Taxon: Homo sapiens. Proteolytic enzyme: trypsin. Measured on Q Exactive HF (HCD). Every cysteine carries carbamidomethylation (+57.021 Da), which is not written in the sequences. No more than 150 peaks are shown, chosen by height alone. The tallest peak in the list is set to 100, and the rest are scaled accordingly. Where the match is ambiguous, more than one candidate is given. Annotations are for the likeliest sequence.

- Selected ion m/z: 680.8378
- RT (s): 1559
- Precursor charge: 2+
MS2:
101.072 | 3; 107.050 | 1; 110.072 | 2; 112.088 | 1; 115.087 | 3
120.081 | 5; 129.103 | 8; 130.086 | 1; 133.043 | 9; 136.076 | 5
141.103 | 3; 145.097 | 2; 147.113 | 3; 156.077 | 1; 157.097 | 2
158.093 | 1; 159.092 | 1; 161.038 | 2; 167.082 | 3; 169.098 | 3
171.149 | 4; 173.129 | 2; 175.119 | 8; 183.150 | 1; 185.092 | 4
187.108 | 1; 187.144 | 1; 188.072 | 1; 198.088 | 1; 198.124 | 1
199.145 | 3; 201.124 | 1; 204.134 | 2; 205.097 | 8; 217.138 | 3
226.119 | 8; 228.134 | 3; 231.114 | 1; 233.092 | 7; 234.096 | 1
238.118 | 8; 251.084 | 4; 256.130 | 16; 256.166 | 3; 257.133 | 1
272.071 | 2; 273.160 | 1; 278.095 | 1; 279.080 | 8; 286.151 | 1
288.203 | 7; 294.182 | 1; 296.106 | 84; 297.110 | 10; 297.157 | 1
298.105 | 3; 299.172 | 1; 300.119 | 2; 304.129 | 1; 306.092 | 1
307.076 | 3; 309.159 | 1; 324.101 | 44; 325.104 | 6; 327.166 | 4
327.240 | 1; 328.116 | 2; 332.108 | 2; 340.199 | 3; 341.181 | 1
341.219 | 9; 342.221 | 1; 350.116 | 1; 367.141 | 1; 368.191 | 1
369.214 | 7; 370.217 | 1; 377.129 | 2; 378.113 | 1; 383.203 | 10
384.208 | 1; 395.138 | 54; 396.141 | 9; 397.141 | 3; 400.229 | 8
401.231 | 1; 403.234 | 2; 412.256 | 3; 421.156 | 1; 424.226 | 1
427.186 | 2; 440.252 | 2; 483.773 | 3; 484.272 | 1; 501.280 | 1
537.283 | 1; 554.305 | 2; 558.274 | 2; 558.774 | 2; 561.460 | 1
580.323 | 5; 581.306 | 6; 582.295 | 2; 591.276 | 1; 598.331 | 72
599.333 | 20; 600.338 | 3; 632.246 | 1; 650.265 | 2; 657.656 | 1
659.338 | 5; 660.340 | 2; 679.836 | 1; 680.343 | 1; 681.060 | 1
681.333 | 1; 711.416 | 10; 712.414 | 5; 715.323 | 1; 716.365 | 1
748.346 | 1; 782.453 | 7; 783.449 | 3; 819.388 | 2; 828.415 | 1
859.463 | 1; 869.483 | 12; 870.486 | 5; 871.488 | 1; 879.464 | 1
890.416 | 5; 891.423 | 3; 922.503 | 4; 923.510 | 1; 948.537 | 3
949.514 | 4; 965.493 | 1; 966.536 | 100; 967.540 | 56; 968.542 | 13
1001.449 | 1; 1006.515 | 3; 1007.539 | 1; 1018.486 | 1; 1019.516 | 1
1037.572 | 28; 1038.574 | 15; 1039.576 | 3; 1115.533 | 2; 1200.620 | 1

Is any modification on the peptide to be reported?
No, nothing to report.

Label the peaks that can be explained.
y1 +R 175.12, y3 +PQ 400.23, y4 +T 501.28, y5 +P 598.33, y6 +I 711.42, y7 +A 782.45, y8 +S 869.48, y9 +P 966.54, y9(2+) 483.77, y10 +A 1037.57, b2 +CY 324.10, b3 +A 395.14, b6 +PSA 650.27, y1-NH3 158.09, y2-NH3 286.15, y3-NH3 383.20, y5-H2O 580.32, y5-NH3 581.31, y9-NH3 949.51, b2-H2O 306.09, b3-H2O 377.13, b6-H2O 632.25, a1 133.04, a2 296.11, a3 367.14, AP-CO internal 141.10, PS-CO internal 157.10, PS-H2O internal 167.08, AP internal 169.10, PS internal 185.09, PQ-CO internal 198.12, PQ internal 226.12, APS-H2O internal 238.12, APS internal 256.13, TPQ internal 327.17, PSAI internal 369.21, immonium Q 101.07, immonium R-NH3 112.09, immonium Y 136.08, APS internal isotope 257.13, a2 isotope 297.11, b2 isotope 325.10, PSAI internal isotope 370.22, y3-NH3 isotope 384.21, b3 isotope 396.14, b3 2nd isotope 397.14, y3 isotope 401.23, y9(2+) isotope 484.27, y5 isotope 599.33, y5 2nd isotope 600.34, y6 isotope 712.41, y8 isotope 870.49, y8 2nd isotope 871.49, y9 isotope 967.54, y9 2nd isotope 968.54, y10 isotope 1038.57, y10 2nd isotope 1039.58

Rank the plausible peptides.
#1 CYAPSAIPTPQR, 99%

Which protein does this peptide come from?
Proline and serine-rich protein 1 (PROSER1, Q86XN7), residues 518 to 529.

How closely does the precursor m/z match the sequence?
We calculate m/z 680.8375, so the error is +0.4 ppm.

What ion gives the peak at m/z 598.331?
Peak at m/z 598.331, assigned y5: the last 5 residues (PTPQR), charge 1+.

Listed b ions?
b2, b3 and b6.